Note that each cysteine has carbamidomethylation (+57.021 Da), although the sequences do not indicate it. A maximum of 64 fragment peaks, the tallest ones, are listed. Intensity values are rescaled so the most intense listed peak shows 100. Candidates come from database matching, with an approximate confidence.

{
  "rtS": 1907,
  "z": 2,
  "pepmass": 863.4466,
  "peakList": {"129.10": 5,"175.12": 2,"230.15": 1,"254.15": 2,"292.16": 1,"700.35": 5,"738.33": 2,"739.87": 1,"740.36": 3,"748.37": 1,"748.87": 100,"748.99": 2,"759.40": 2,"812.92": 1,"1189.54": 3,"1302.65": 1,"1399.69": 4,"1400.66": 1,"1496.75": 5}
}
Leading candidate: TKPPLSNNDQQNLTR
Probability: 99%
Lower-ranked matches: none found
Mods: none | Precursor error: -1.1 ppm | Explained intensity: 90% | Cleavages seen: 7 of 14 | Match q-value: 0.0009 | Order not shown by the fragments: S6-D9, Q10-T14
Peak identities: 175.12 (y1+), 759.40 (y6+), 1189.54 (y10+), 1302.65 (y11+), 1399.69 (y12+), 700.35 (y12++), 1496.75 (y13+), 748.87 (y13++), 812.92 (y14++), 230.15 (b2+), 739.87 (y13-H2O++), 740.36 (y13-NH3++)

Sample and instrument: The sample is from Marchantia polymorpha. Conditions of this sample: run type: fraction series; material: thallus with rhizoids; pooled conditions: Tak-1, Tak-2, Mpfer-1, Mpmri-1; extract: strong cation exchange fractionation; fraction: SCX fraction 7. The proteins were cleaved with trypsin. Data were collected with HCD fragmentation on Q Exactive Plus.